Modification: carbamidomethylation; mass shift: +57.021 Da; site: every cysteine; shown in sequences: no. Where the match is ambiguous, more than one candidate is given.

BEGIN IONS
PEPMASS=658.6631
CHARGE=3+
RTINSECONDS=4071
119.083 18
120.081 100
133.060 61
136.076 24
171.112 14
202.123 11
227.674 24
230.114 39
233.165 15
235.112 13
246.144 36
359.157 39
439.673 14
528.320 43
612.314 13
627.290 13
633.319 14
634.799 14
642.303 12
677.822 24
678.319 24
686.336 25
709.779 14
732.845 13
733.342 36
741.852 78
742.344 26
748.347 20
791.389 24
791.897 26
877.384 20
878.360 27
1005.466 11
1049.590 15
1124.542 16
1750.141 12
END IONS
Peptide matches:
- TQEPTQQHFSVAQVFLN (confidence 99%)
Modified residues: none
Mass error: +1.6 ppm
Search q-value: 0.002
Source protein: Myeloblastin (PRTN3, P24158)
Location: 92-108
Taxon: Homo sapiens
Measured neutral mass: 1972.967 Da
Fragment annotation:
120.08 → immonium F
133.06 → y1+
171.11 → int VA
230.11 → b2+
246.14 → y2+
359.16 → b3+
642.30 → b11++
677.82 → b12++
678.32 → b12++ iso1
732.85 → b13-H2O++
733.34 → b13-NH3++
741.85 → b13++
791.39 → b14++
791.90 → b14++ iso1

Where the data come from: This sample is of Homo sapiens origin. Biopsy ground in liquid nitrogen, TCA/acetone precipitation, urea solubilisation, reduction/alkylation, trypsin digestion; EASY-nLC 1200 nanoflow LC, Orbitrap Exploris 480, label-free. Sample conditions: material: colon biopsy tissue; clinical group: severe ulcerative colitis; treatment: none (no infliximab history). Digestion protease: trypsin. MS/MS on Orbitrap Exploris 480, fragmentation by HCD.